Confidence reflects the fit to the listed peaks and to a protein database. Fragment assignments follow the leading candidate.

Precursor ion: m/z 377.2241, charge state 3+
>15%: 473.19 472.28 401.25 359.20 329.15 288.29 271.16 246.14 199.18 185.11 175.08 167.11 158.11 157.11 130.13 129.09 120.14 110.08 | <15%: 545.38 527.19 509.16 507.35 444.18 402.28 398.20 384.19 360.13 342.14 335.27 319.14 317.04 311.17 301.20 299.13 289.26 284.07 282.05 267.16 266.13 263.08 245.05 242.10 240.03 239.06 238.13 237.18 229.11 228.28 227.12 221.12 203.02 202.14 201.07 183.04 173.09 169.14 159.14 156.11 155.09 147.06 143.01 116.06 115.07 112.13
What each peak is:
- 175.08: y1
- 472.28: y4
- 401.25: y3
- 288.29: y2
- 157.11: y1-H2O
- 271.16: y2-NH3
- 473.19: y4 isotope
- 329.15: b3
- 527.19: b5-H2O
- 201.07: y3^2
- 183.04: b2-NH3
- 311.17: b3-H2O
- 444.18: b4
- 402.28: y3 isotope
- 384.19: y3-NH3
- 301.20: a3
- 545.38: b5
Match: KAEDTLALLR 99%
PTMs: none
Molecular formula: C49H88N14O16
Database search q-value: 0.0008
Protein: Recombination-associated protein RdgC (rdgC, Q8XEA1)
Location: 146-155
Precursor neutral mass: 1128.650 Da

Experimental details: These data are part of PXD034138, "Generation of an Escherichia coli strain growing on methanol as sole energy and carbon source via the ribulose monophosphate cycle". The sample under study is from Escherichia coli. Experimental condition: material: cells. Digestion enzyme: trypsin. The mass spectrometer used for acquisition was Orbitrap Fusion Lumos. The fragment scans are low resolution (about ±0.5 m/z).